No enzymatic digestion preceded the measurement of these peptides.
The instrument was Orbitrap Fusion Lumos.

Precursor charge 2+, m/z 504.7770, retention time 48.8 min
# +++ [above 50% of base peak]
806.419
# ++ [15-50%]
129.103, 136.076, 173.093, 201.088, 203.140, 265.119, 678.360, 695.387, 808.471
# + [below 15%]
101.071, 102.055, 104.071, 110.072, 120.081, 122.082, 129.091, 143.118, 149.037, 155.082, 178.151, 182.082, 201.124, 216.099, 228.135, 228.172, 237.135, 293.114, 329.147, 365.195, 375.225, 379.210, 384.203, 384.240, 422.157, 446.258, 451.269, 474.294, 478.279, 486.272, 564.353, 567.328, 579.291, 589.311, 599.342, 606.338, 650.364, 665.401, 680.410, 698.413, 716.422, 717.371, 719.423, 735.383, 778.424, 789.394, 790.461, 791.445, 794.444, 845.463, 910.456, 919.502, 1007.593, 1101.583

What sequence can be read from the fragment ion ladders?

Precursor neutral mass is 1007.539 Da (m/z 504.7770, charge state 2+).

y ions read from the C-terminal end; the starting point is water plus a proton (19.018):
y2 203.140: +184.122 = a gap that fits A + L/I (order open)
y 567.328: +364.188 = an open gap
y 680.410: +113.082 = L/I
y 808.471: +128.061 = Q
Going from the last y ion to the whole peptide (MH+): 200.08 = a gap that fits A + E, or C + P (order open)

The b ladder begins at 1.007 (a proton) and is read from the N-terminus:
b2 201.088: +200.081 = a gap that fits A + E, or C + P (order open)
b3 329.147: +128.059 = Q
b5 579.291: +250.144 = a gap that fits H + L/I (order open)
b6 678.360: +99.069 = V
b7 806.419: +128.059 = Q
b8 919.502: +113.083 = L/I
What remains between the final b ion and the whole peptide (MH+, less water)? 71.03 = A

Given the precursor mass, the b ion at 579.291 and the y ion at 567.328 break bonds that are 137.07 apart: H

What the steps support is [200.081 Da]QLHVQLA; they leave the rest open. L is written for L/I.

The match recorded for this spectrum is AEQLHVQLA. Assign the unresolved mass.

Gap 200.081 -> AE (200.080)
The peptide's calculated mass is 1007.540 Da.

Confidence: 99%
Peak labels:
* 203.140 = y2
* 567.328 = y5
* 680.410 = y6
* 808.471 = y7
* 201.088 = b2
* 329.147 = b3
* 579.291 = b5
* 678.360 = b6
* 806.419 = b7
* 919.502 = b8
* 791.445 = y7-NH3
* 789.394 = b7-NH3
* 173.093 = a2
* 650.364 = a6
* 778.424 = a7
* 228.135 = int(VQ)
* 237.135 = int(HV)
* 365.195 = int(HVQ)
* 379.210 = int(QLH)
* 478.279 = int(QLHV)
* 101.071 = imm. Q
* 102.055 = imm. E
* 110.072 = imm. H